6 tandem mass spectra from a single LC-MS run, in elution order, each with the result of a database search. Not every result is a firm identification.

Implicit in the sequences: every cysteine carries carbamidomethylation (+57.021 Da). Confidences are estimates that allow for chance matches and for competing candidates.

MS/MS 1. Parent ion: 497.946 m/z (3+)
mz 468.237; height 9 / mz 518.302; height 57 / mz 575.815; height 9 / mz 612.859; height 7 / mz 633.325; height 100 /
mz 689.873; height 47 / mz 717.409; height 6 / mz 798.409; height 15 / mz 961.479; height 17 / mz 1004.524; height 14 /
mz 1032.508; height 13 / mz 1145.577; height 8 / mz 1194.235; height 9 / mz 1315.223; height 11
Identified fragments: 468.237 (y(4)) | 518.302 (y(9)²⁺) | 575.815 (y(10)²⁺) | 633.325 (y(11)²⁺) | 689.873 (y(12)²⁺)
Matches:
1. LIDDVRQALYASK - 0.90
Theoretical neutral mass: 1490.8093 Da; Cleavages seen: 5 of 12; Order not shown by the fragments: V5-L9, Y10-K13

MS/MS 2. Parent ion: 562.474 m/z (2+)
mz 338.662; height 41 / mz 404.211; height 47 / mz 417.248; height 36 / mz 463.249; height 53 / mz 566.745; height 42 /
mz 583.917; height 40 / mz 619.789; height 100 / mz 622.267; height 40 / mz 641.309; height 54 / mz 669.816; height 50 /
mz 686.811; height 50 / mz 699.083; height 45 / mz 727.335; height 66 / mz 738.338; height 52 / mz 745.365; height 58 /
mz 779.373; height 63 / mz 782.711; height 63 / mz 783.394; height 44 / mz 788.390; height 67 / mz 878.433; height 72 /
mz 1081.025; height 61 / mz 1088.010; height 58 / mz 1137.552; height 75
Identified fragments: none made
Matches: unknown

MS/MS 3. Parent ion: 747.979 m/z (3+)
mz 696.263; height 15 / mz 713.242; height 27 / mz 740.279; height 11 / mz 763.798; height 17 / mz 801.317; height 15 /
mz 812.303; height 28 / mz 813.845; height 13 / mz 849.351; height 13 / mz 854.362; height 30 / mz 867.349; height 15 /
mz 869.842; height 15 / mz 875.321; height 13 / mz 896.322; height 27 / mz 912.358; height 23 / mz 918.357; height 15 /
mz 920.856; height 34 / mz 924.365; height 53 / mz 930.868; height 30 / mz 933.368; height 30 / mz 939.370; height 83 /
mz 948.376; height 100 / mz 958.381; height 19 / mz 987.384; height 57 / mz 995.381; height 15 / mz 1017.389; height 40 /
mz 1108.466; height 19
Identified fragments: none made
Matches: unidentified

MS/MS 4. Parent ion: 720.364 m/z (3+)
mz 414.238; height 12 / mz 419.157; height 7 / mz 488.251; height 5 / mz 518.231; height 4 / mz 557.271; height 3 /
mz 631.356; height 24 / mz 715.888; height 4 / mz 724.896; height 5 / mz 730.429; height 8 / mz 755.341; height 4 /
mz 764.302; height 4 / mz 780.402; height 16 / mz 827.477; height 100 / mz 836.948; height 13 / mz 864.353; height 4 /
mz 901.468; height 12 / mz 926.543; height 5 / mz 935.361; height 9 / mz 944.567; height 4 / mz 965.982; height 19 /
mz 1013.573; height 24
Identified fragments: 414.238 (internal EKVG) | 715.888 (y(12)²⁺) | 780.402 (y(13)²⁺) | 836.948 (y(14)²⁺) | 901.468 (y(15)²⁺) | 926.543 (y(8)-H2O) | 944.567 (y(8)) | 965.982 (y(16)²⁺)
Matches:
1. EVEEIEEEVEKEVEKVGR - 0.90
Theoretical neutral mass: 2158.0641 Da; Cleavages seen: 6 of 17; Order not shown by the fragments: E1-V2, E7-E10, K11-R18
Another precursor seems to contribute: GM[Oxidation]DVVDMGNPLSVPVGGATLGR, 3+, precursor 720.03. Ions: 518.231 (b(5)) | 631.356 (y(7)) | 730.429 (y(8)) | 764.302 (b(7)) | 827.477 (y(9)) | 935.361 (b(9))

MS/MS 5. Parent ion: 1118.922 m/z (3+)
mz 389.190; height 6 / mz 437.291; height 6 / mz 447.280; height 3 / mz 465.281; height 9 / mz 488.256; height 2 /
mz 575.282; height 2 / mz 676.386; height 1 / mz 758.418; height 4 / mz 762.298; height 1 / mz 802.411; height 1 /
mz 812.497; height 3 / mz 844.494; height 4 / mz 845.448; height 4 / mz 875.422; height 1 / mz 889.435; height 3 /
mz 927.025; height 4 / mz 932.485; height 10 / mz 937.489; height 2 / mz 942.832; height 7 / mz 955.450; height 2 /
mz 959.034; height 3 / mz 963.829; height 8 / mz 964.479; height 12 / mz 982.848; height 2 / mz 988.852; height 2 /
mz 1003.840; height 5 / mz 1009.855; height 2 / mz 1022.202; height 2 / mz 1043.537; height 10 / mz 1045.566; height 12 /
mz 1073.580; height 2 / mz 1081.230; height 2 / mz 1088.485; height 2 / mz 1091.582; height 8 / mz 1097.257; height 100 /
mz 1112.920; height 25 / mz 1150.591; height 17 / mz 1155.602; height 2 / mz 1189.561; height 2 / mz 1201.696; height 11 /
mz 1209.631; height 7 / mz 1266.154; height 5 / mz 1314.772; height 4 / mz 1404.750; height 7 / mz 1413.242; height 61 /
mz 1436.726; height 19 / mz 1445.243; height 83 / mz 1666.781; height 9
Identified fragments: none made
Matches: not identified

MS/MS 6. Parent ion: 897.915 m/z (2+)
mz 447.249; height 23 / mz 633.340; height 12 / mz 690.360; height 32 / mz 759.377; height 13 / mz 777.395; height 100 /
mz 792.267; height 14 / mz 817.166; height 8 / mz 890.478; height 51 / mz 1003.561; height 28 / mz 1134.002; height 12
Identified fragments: none made
Matches: none found

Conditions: Organism(s): Arabidopsis thaliana. Sample details: strain: Col-0; time: 2.5 weeks growth; medium: soil, 16 hour photoperiod. Proteins were proteolysed with trypsin. Data were collected on Q Exactive.